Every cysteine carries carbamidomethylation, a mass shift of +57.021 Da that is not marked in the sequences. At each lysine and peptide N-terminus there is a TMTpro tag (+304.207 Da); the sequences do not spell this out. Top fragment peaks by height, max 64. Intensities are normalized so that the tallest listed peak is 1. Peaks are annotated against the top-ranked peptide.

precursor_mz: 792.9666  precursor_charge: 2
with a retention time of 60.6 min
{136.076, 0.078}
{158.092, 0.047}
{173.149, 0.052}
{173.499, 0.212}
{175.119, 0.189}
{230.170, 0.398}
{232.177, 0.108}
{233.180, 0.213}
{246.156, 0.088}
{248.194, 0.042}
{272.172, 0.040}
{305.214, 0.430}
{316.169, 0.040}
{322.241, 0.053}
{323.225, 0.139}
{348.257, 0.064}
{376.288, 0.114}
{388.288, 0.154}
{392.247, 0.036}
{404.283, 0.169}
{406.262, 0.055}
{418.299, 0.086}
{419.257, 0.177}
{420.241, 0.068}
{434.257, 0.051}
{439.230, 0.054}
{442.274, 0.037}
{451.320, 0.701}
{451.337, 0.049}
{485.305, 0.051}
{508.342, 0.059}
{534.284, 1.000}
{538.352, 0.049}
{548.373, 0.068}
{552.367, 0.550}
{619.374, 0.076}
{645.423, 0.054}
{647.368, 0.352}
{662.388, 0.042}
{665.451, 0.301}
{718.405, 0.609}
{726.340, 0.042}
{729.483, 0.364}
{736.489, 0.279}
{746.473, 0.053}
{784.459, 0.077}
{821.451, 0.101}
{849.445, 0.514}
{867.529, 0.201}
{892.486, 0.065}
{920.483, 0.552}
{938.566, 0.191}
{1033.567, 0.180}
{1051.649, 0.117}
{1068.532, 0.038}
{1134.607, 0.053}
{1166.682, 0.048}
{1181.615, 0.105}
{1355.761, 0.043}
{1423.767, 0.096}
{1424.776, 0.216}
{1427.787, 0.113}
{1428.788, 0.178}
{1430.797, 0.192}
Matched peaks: 451.32 y1 +K, 552.37 y2 +T, 665.45 y3 +I, 736.49 y4 +A, 867.53 y5 +M, 938.57 y6 +A, 1051.65 y7 +I, 1166.68 y8 +D, 419.26 b1 +N, 534.28 b2 +D, 647.37 b3 +I, 718.41 b4 +A, 849.45 b5 +M, 920.48 b6 +A, 1033.57 b7 +I, 1134.61 b8 +T, 619.37 a3, 821.45 a5, 892.49 a6, 784.46 precursor-NH3 2+, 316.17 internal IAM, 305.21 cleaved tag
Suggested sequence: NDIAMAITK
Assignment confidence: 99%
Modified residues: only the fixed ones
Chemical formula: C57[13C]14H123N13[15N]4O20S
Monoisotopic mass: 1583.9202 Da
Taxon: Rattus norvegicus

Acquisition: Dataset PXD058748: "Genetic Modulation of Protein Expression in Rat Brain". Derived from Rattus norvegicus. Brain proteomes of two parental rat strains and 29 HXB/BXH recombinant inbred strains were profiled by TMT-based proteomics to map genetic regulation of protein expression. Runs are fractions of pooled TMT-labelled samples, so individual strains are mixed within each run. Experimental condition: material: whole brain. The digestion used trypsin. Fragmentation: HCD; instrument: Orbitrap Fusion.